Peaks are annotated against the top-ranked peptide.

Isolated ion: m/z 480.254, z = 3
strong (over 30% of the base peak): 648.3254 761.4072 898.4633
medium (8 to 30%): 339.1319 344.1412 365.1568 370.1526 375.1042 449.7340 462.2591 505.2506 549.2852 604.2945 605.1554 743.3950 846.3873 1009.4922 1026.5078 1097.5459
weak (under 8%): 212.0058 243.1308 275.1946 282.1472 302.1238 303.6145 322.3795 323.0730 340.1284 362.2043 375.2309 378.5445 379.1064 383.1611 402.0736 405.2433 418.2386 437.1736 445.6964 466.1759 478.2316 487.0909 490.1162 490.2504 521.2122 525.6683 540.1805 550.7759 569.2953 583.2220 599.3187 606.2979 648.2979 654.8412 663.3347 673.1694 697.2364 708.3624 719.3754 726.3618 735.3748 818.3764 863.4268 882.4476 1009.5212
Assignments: {"375.2309": "y3 +TVR", "462.2591": "y4 +S", "648.3254": "y6 +GE", "761.4072": "y7 +L", "898.4633": "y8 +H", "449.7340": "y8++", "1026.5078": "y9 +Q", "1097.5459": "y10 +A", "549.2852": "y10++", "663.3347": "y12++ +EV", "243.1308": "b2 +LE", "743.3950": "y7-H2O", "1009.4922": "y9-NH3", "505.2506": "y9-NH3++"}
Peptide call: LEVAQHLGESTVR (confidence 0.99)
PTMs: none
Elemental formula: C61H103N19O21
Calculated monoisotopic mass: 1437.7576 Da
Explained intensity: 51%
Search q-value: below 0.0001
Precursor neutral mass: 1437.740 Da
Peptide ends: one end was not made by the enzyme
Order taken from the database: G8-E9, T11-R13

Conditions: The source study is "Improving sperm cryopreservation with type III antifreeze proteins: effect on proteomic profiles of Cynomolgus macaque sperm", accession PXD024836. Recorded for this sample: organism: Macaca fascicularis; material: sperm. Digested with trypsin. Acquisition was done on timsTOF Pro.